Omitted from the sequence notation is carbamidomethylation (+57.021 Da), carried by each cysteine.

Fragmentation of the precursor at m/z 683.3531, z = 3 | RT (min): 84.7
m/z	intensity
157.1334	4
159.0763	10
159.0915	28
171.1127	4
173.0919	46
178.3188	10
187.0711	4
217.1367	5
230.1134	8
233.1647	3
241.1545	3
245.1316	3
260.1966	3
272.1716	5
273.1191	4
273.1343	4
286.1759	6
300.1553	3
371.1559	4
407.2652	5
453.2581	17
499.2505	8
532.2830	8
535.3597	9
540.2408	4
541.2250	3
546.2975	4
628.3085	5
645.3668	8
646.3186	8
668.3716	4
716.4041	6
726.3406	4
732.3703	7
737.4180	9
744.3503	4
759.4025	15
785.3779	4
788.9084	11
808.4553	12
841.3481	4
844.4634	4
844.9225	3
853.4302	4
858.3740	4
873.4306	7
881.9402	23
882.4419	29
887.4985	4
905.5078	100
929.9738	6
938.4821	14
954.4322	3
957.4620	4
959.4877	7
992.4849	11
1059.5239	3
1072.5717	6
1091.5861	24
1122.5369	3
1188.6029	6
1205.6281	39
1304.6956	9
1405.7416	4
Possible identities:
1. TALGEGNTVNWPASDKFIK | confident, 99%
Modified residues: none
Elemental formula: C92H142N24O29
Error: +0.0 ppm
Precursor neutral mass: 2047.037 Da
Residues the ladder does not order: T1-A2, G6-N7, S14-D15, I18-K19
Annotated peaks: y(2) 260.1966 | y(3) 407.2652 | y(4) 535.3597 | y(6) 737.4180 | y(7) 808.4553 | y(8) 905.5078 | y(8)++ 453.2581 | y(9) 1091.5861 | y(9)++ 546.2975 | y(10) 1205.6281 | y(11) 1304.6956 | y(12) 1405.7416 | y(14)++ 788.9084 | y(15)++ 853.4302 | y(16)++ 881.9402 | y(17)++ 938.4821 | b(2) 173.0919 | b(3) 286.1759 | b(8) 744.3503 | b(10) 957.4620 | y(8)-H2O 887.4985 | y(10)-NH3 1188.6029 | y(15)-NH3++ 844.9225 | y(16)-NH3++ 873.4306 | y(17)-NH3++ 929.9738 | b(8)-H2O 726.3406 | int. LG 171.1127 | int. GE 187.0711 | int. GNT 273.1191 | int. LGE 300.1553 | int. PASD 371.1559 | int. PASDK 499.2505 | int. PASDKF 646.3186 | W immonium 159.0915 | y(16)++ iso1 882.4419
Further peaks fit a co-eluting peptide: SAAASVGDDHHAWHTLLDQALTQQR, charge 4, m/z 682.84; its peaks: b(2) 159.0763 | b(3) 230.1134 | y(4) 532.2830 | y(5) 645.3668 | y(6) 716.4041 | y(7) 844.4634 | y(8) 959.4877 | y(9) 1072.5717

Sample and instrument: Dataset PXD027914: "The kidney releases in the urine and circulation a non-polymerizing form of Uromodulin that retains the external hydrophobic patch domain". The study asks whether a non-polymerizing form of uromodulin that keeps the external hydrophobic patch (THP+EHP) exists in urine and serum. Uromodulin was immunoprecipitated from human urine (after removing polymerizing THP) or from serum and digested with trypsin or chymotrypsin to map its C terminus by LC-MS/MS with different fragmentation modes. The sample: organism: Homo sapiens; method: Orbitrap Fusion Lumos, trypsin digest, EThcD. Proteolysis: trypsin. Method used for fragmentation: HCD.